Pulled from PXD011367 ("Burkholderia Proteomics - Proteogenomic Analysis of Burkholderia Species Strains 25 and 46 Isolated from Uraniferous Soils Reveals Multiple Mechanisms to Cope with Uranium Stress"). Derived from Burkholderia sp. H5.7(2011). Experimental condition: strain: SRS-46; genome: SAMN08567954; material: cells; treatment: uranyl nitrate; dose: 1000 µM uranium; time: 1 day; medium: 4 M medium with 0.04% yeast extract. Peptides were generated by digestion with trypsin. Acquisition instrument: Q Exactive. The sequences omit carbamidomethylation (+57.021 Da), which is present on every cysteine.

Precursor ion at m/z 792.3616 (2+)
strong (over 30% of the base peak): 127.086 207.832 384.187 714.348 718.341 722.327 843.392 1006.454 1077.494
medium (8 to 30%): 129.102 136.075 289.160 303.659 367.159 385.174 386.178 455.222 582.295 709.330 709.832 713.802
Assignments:
- y2+, 289.160
- Y immonium, 136.075
Interpretation: WGTAQM(ox)APYAMANR, 45% / WGTAQMAPYAM(ox)ANR, 10%
Neutral mass: 1582.709 Da